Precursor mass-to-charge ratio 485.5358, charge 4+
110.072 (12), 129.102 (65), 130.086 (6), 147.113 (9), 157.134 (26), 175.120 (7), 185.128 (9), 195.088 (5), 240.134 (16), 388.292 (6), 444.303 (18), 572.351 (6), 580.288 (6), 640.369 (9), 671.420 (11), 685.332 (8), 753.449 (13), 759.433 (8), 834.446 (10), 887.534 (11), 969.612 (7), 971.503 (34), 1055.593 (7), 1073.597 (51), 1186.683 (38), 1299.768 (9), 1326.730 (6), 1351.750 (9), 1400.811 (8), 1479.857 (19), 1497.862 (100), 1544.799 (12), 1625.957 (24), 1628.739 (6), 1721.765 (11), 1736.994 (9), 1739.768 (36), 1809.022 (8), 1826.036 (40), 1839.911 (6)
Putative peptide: LAEKPTLLGEKQQDKLK
Confidence: 0.99
Modified residues: none
Calculated monoisotopic mass: 1938.1150 Da
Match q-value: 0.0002
Protein: Uncharacterized protein (ACA1_311650, L8GUI6)
Taxon: Acanthamoeba castellanii
Neutral mass: 1938.114 Da
Residues whose order the peaks leave open: G9-E10, Q12-D14, K15-L16
Fragment assignments:
y1-H2O: 129.102
y1-NH3: 130.086
y1: 147.113
a2: 157.134
b2: 185.128
y3: 388.292
b6: 640.369
b7: 753.449
y6: 759.433
y7: 887.534
y9-H2O: 1055.593
y9: 1073.597
y10: 1186.683
y11: 1299.768
y12: 1400.811
y13-H2O: 1479.857
y13: 1497.862
y14: 1625.957
y15-H2O: 1736.994
y16-NH3: 1809.022
y16: 1826.036

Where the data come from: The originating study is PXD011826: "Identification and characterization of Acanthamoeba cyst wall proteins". Taxon: Acanthamoeba castellanii str. Neff. Sample conditions: strain: Neff; material: purified mature cyst walls. The protease here was trypsin.